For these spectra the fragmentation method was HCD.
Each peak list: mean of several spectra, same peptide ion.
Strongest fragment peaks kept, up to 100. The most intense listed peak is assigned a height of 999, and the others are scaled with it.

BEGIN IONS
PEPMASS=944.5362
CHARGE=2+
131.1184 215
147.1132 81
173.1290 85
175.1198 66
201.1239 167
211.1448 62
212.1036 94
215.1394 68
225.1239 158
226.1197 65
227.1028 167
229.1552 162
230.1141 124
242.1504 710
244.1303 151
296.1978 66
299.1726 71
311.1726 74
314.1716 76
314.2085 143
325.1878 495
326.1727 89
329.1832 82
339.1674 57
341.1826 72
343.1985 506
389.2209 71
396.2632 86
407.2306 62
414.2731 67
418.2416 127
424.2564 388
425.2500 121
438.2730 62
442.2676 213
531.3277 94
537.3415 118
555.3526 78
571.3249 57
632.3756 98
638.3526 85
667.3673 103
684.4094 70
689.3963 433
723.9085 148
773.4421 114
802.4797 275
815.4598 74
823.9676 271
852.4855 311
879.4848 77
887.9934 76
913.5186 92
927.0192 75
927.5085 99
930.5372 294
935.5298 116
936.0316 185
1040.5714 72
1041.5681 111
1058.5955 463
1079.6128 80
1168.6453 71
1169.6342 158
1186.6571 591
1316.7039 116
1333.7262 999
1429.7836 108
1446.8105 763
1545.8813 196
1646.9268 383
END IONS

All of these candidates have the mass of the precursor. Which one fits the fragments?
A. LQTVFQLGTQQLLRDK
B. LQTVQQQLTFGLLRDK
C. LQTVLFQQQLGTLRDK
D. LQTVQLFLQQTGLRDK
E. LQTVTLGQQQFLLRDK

C - LQTVLFQQQLGTLRDK. Per candidate, the matched b and y ions number 14 for A, 14 for B, 22 for C, 15 for D and 13 for E.

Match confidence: firm
Peak identities:
| m/z | ion |
|---|---|
| 1333.7262 | y11 |
| 1446.8105 | y12 |
| 242.1504 | b2 |
| 1186.6571 | y10 |
| 343.1985 | b3 |
| 325.1878 | b3-H2O |
| 1058.5955 | y9 |
| 689.3963 | y6 |
| 424.2564 | b4-H2O |
| 1646.9268 | y14 |
| 930.5372 | y8 |
| 802.4797 | y7 |
| 823.9676 | y14++ |
| 442.2676 | b4 |
| 1545.8813 | y13 |
| 936.0316 | parent-NH3++ |
| 201.1239 | int(TV) |
| 225.1239 | b2-NH3 |
| 1169.6342 | y10-NH3 |
| 244.1303 | y2-H2O |
| 723.9085 | y12++ |
| 314.2085 | int(TVL) |
| 418.2416 | y3 |
| 230.1141 | int(QT) |
| 537.3415 | b5-H2O |
| 1316.7039 | y11-NH3 |
| 935.5298 | parent-H2O++ |
| 773.4421 | y13++ |
| 1041.5681 | y9-NH3 |
| 1429.7836 | y12-NH3 |
| 667.3673 | y11++ |
| 632.3756 | y5 |
| 531.3277 | y4 |
| 212.1036 | int(QT-H2O) |
| 913.5186 | y8-NH3 |
| 326.1727 | b3-NH3 |
| 173.1290 | int(TV-CO) |
| 329.1832 | int(QTV) |
| 147.1132 | y1 |
| 555.3526 | b5 |
| 879.4848 | y15-NH3++ |
| 887.9934 | y15++ |
| 311.1726 | int(QTV-H2O) |
| 815.4598 | y14-NH3++ |
| 299.1726 | int(QLG) |
| 1168.6453 | y10-H2O |
| 389.2209 | int(LFQ) |
| 684.4094 | b6-H2O |
| 215.1394 | int(TL) |
| 414.2731 | a4 |
| 296.1978 | int(TVL-H2O) |